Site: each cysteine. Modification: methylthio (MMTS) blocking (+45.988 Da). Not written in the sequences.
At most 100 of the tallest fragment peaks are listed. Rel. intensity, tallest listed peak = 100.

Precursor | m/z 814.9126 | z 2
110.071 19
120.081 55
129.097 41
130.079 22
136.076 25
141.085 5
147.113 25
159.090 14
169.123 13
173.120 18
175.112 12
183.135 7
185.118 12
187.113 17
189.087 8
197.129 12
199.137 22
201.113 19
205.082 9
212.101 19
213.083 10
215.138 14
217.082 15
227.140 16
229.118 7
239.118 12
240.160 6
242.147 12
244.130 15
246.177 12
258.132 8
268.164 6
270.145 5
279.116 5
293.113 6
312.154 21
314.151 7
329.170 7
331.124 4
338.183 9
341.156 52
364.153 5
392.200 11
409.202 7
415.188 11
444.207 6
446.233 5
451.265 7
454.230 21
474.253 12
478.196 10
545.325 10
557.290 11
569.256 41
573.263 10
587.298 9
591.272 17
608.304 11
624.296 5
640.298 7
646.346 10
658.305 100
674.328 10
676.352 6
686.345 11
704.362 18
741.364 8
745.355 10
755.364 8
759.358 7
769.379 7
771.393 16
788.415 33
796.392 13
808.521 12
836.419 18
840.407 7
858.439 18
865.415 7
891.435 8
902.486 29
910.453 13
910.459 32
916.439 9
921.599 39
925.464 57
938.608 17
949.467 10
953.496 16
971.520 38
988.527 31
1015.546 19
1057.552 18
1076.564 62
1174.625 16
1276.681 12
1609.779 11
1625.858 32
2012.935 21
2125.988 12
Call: LINSEFPGIPNELDA
Estimated probability: 80%
Other possibilities: anything else (prob. 20%)
Precursor neutral mass: 1627.811 Da
Labelled peaks:
205.082,y2
658.305,y6
771.393,y7
925.464,y9
557.290,b5
704.362,b6
858.439,b8
971.520,b9
640.298,y6-18
686.345,b6-18
268.164,int(PGI)
331.124,int(NSE)
364.153,int(SEF)
444.207,int(INSE)
454.230,int(IPNE)
478.196,int(NSEF)
569.256,int(PNELD)
608.304,int(PGIPNE)
120.081,imm F

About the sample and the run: In terms of species, the sample is from Acipenser baerii. Sample conditions: material: seminal plasma; treatment: LH-RH injection. Protease: trypsin. The instrument was Orbitrap Exploris 480.